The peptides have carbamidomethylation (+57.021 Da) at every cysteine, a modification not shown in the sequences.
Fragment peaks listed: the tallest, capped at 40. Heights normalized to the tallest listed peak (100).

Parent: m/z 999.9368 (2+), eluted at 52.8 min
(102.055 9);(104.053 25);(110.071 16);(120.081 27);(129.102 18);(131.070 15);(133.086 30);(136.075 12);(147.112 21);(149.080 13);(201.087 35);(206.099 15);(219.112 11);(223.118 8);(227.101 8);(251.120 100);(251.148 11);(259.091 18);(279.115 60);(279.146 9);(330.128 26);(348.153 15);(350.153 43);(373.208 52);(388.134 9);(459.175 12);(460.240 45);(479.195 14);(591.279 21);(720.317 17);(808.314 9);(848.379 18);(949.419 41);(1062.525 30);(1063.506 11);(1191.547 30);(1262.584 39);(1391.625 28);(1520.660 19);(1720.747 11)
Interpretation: MFAEEEAELTQEMSPEK 0.99
Modifications: none | Calculated mass: 1997.8598 Da | Mass error: -0.4 ppm | Bonds covered: 14 of 16 | Source protein: Nucleotide exchange factor SIL1 (SIL1, Q9H173) | Position in protein: 344-360 | Species: Homo sapiens | Observed mass: 1997.859 Da | Order not fixed by the main ion series: M1-F2, P15-E16
Identified fragments: y1+ +K = 147.112, y3+ +PE = 373.208, y4+ +S = 460.240, y5+ +M = 591.279, y6+ +E = 720.317, y7+ +Q = 848.379, y8+ +T = 949.419, y9+ +L = 1062.525, y10+ +E = 1191.547, y11+ +A = 1262.584, y12+ +E = 1391.625, y13+ +E = 1520.660, y15+ +AE = 1720.747, b2+ +MF = 279.115, b3+ +A = 350.153, b4+ +E = 479.195, b7+ +EEA = 808.314, y1-H2O+ = 129.102, a2+ = 251.120, int. AE = 201.087, int. FA = 219.112, int. PE = 227.101, int. EE = 259.091, int. AEE = 330.128, int. FAE = 348.153, int. EEE = 388.134, immonium E = 102.055, immonium M = 104.053, immonium F = 120.081

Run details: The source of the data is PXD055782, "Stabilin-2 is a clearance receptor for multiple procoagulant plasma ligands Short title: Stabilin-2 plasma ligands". The sample is from Homo sapiens. Recorded for this sample: material: cultured cells incubated with human plasma; treatment: human plasma and biotin (TurboID proximity labeling); extract: streptavidin pull-down of biotinylated proteins. The protease used was trypsin. MS instrument: Q Exactive | fragmentation: HCD.